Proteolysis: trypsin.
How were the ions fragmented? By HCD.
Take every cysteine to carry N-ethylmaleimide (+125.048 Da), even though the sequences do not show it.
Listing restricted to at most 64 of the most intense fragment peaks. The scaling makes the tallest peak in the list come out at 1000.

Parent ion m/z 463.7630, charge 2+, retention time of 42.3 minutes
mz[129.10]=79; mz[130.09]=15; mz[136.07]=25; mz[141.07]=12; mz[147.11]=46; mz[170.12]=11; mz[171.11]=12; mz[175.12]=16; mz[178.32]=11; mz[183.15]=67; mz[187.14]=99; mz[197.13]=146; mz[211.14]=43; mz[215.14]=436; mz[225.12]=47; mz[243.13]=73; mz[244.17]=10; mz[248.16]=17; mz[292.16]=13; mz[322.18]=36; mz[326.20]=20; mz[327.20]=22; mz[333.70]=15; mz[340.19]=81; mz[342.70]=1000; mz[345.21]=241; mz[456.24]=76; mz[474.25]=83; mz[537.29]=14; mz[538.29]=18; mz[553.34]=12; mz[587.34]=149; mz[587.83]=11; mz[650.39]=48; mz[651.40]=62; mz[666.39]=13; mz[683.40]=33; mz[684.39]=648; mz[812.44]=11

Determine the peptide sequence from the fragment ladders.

Precursor m/z = 463.7630, charge = 2+, neutral mass = 925.511 Da.

y ladder from the C-terminus, baseline water + proton = 19.018:
y1 147.11: +128.09 = K
y2 248.16: +101.05 = T
y3 345.21: +97.05 = P
y4 474.25: +129.04 = E
y5 587.34: +113.09 = L/I
y6 684.39: +97.05 = P
Step from the final y ion to the whole peptide (MH+): 242.13 = tentatively E + L/I, or K + N, order unknown

b series (read from the N-terminus; start 1.007, a proton):
b2 243.13: +242.12 = tentatively E + L/I, or K + N, order unknown
b3 340.19: +97.06 = P

These steps get as far as [242.12 Da]PLEPTK, leaving the gaps open. Each L may be isoleucine.

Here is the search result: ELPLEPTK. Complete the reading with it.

Gap 242.12 -> EL (242.127)
Peptide mass: 925.512 Da (calculated).

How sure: secure
Fragment assignments:
| m/z | ion |
|---|---|
| 129.10 | y1-H2O |
| 130.09 | y1-NH3 |
| 147.11 | y1 |
| 183.15 | LP-CO internal |
| 211.14 | LP internal |
| 215.14 | a2 |
| 225.12 | b2-H2O |
| 243.13 | b2 |
| 248.16 | y2 |
| 322.18 | b3-H2O |
| 327.20 | y3-H2O |
| 333.70 | y6-H2O 2+ |
| 340.19 | b3 |
| 342.70 | y6 2+ |
| 345.21 | y3 |
| 456.24 | y4-H2O |
| 474.25 | y4 |
| 538.29 | PLEPT internal |
| 587.34 | y5 |
| 666.39 | y6-H2O |
| 684.39 | y6 |